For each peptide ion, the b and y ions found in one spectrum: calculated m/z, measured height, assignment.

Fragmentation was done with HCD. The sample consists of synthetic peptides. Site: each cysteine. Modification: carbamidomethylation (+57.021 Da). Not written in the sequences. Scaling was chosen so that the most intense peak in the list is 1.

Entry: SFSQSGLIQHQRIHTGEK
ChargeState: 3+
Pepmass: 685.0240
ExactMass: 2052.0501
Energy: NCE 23
mz_values: [235.108, 617.326, 673.868, 685.352, 758.921, 802.437, 866.466, 909.982]
intensity_values: [0.03, 0.01, 0.02, 1.00, 0.05, 0.10, 0.04, 0.17]
assignment: ["b2+", "y10++", "y11++", "b12++", "y13++", "y14++", "y15++", "y16++"]

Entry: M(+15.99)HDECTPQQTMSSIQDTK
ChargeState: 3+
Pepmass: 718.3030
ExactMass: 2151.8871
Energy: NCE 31
mz_values: [147.113, 248.160, 285.102, 363.187, 400.129, 455.221, 491.246, 529.171, 572.213, 604.330, 622.737, 682.330, 689.202, 691.362, 778.394, 790.249, 909.435, 1010.482, 1015.361, 1138.541]
intensity_values: [0.10, 0.30, 0.10, 0.19, 0.04, 0.05, 0.28, 0.28, 0.22, 0.06, 0.25, 0.20, 0.33, 0.27, 1.00, 0.91, 0.56, 0.73, 0.24, 0.27]
assignment: ["y1+", "y2+", "b2+", "y3+", "b3+", "y8++", "y4+", "b4+", "b9++", "y5+", "b10++", "y12++", "b5+", "y6+", "y7+", "b6+", "y8+", "y9+", "b8+", "y10+"]

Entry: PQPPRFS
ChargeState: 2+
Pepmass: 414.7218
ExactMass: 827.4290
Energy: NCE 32
mz_values: [106.050, 226.119, 302.166, 409.219, 506.272, 603.325, 731.383]
intensity_values: [0.01, 0.21, 0.05, 0.06, 0.14, 1.00, 0.05]
assignment: ["y1+", "b2+", "y5++", "y3+", "y4+", "y5+", "y6+"]

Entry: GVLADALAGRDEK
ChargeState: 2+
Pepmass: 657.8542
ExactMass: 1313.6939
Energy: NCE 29
mz_values: [147.113, 157.097, 270.181, 276.155, 341.218, 456.245, 523.267, 527.282, 579.809, 604.305, 675.342, 788.426, 859.463, 974.490, 1039.553, 1045.527, 1158.611]
intensity_values: [0.17, 0.33, 0.71, 0.48, 0.12, 0.10, 0.34, 0.28, 0.73, 0.66, 1.00, 0.56, 0.72, 0.65, 0.47, 0.65, 0.16]
assignment: ["y1+", "b2+", "b3+", "y2+", "b4+", "b5+", "y10++", "b6+", "y11++", "y5+", "y6+", "y7+", "y8+", "y9+", "b11+", "y10+", "y11+"]

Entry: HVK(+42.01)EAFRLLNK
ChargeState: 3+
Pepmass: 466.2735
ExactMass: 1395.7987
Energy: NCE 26
mz_values: [147.113, 237.135, 261.156, 268.645, 304.164, 374.240, 407.240, 431.269, 455.748, 495.790, 512.290, 536.283, 568.832, 580.843, 607.320, 625.854, 630.377, 990.573, 1023.573]
intensity_values: [0.28, 0.38, 0.13, 0.02, 0.05, 0.02, 0.07, 0.17, 0.23, 0.02, 0.38, 0.16, 0.58, 0.85, 0.06, 1.00, 0.65, 0.06, 0.01]
assignment: ["y1+", "b2+", "y2+", "b4++", "b5++", "y3+", "b3+", "y7++", "b7++", "y8++", "b8++", "b4+", "b9++", "y9++", "b5+", "b10++", "y10++", "y8+", "b8+"]

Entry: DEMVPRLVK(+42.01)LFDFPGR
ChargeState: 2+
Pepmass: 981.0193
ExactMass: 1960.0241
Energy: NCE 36
mz_values: [175.119, 245.077, 329.193, 376.117, 475.186, 476.262, 591.289, 728.340, 738.357, 743.930, 851.441, 858.985, 923.506, 1021.547, 1110.598, 1120.615, 1223.682, 1233.699, 1370.750, 1485.777, 1632.845]
intensity_values: [0.16, 0.38, 0.14, 0.17, 0.02, 1.00, 0.02, 0.02, 0.01, 0.05, 0.02, 0.09, 0.19, 0.05, 0.02, 0.05, 0.02, 0.07, 0.09, 0.42, 0.02]
assignment: ["y1+", "b2+", "y3+", "b3+", "b4+", "y4+", "y5+", "b6+", "y6+", "y12++", "y7+", "y14++", "y15++", "y8+", "b9+", "y9+", "b10+", "y10+", "b11+", "b12+", "b13+"]

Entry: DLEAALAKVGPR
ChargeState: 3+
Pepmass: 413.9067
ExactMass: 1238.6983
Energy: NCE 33
mz_values: [175.119, 229.118, 272.172, 278.682, 314.200, 329.193, 358.161, 370.742, 406.261, 428.262, 441.780, 506.301, 556.357, 627.394, 740.478, 811.515, 882.552]
intensity_values: [0.35, 0.24, 0.07, 0.12, 0.12, 0.50, 0.03, 0.22, 0.32, 0.70, 0.38, 0.31, 0.67, 1.00, 0.32, 0.25, 0.04]
assignment: ["y1+", "b2+", "y2+", "y5++", "y6++", "y3+", "b3+", "y7++", "y8++", "y4+", "y9++", "y10++", "y5+", "y6+", "y7+", "y8+", "y9+"]

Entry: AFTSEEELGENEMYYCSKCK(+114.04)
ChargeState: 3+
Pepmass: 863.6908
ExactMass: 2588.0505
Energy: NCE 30
mz_values: [219.113, 261.156, 320.160, 398.676, 407.193, 421.186, 480.207, 549.281, 561.739, 627.259, 636.313, 665.278, 691.781, 748.802, 794.320, 796.344, 813.323, 841.834, 898.376, 907.404, 959.407, 962.897, 1027.419, 1091.940, 1122.471, 1135.456, 1185.980, 1253.511, 1336.554, 1382.554, 1496.597, 1625.639, 1682.661]
intensity_values: [0.59, 0.19, 0.18, 0.04, 0.02, 0.45, 0.09, 0.27, 0.04, 0.06, 0.51, 0.04, 0.02, 0.02, 0.09, 0.86, 0.05, 0.13, 0.12, 0.04, 1.00, 0.06, 0.07, 0.06, 0.62, 0.07, 0.07, 0.23, 0.05, 0.07, 0.07, 0.03, 0.12]
assignment: ["b2+", "y1+", "b3+", "y5++", "b4+", "y2+", "y6++", "y3+", "y7++", "y8++", "y4+", "b6+", "y9++", "y10++", "b7+", "y5+", "y11++", "y12++", "y13++", "b8+", "y6+", "y14++", "y15++", "y16++", "y7+", "y17++", "y18++", "y8+", "b12+", "y9+", "y10+", "y11+", "y12+"]

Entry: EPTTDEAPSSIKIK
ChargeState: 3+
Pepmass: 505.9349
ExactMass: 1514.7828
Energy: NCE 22
mz_values: [147.113, 294.708, 386.750, 388.292, 422.269, 486.790, 501.376, 544.303, 588.408, 594.827, 645.351, 673.268, 675.440, 693.877, 744.305, 772.493, 843.530, 1087.599]
intensity_values: [0.03, 0.02, 0.53, 0.02, 0.29, 0.32, 0.02, 1.00, 0.05, 0.76, 0.88, 0.05, 0.08, 0.01, 0.05, 0.25, 0.03, 0.01]
assignment: ["y1+", "y5++", "y7++", "y3+", "y8++", "y9++", "y4+", "y10++", "y5+", "y11++", "y12++", "b6+", "y6+", "y13++", "b7+", "y7+", "y8+", "y10+"]

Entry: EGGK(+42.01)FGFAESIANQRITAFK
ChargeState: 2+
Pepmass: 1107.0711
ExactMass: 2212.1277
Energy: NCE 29
mz_values: [147.113, 294.181, 365.218, 414.198, 466.266, 561.267, 579.350, 618.288, 735.451, 765.357, 826.941, 836.394, 863.510, 900.476, 960.484, 965.436, 977.553, 985.528, 1014.039, 1042.550, 1048.590, 1161.674, 1248.706, 1377.749, 1448.786, 1595.854, 1652.875, 1799.944]
intensity_values: [0.32, 0.54, 0.34, 0.81, 0.41, 0.30, 0.11, 0.13, 0.24, 0.37, 0.25, 0.13, 0.37, 0.51, 0.11, 0.11, 0.49, 0.11, 0.15, 0.27, 1.00, 0.31, 1.00, 0.68, 0.88, 0.27, 0.61, 0.36]
assignment: ["y1+", "y2+", "y3+", "b4+", "y4+", "b5+", "y5+", "b6+", "y6+", "b7+", "y15++", "b8+", "y7+", "y16++", "b18++", "b9+", "y8+", "y17++", "y18++", "y19++", "y9+", "y10+", "y11+", "y12+", "y13+", "y14+", "y15+", "y16+"]

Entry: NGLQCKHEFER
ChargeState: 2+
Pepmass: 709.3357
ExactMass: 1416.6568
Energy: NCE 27
mz_values: [172.072, 175.119, 285.156, 413.214, 451.230, 567.261, 580.273, 623.803, 652.314, 717.331, 845.426, 967.441, 1005.457, 1133.516, 1243.552]
intensity_values: [0.28, 0.48, 0.61, 0.30, 0.35, 0.15, 0.51, 0.46, 0.83, 1.00, 0.38, 0.31, 0.93, 0.82, 0.36]
assignment: ["b2+", "y1+", "b3+", "b4+", "y3+", "y8++", "y4+", "y9++", "y10++", "y5+", "y6+", "b8+", "y7+", "y8+", "b10+"]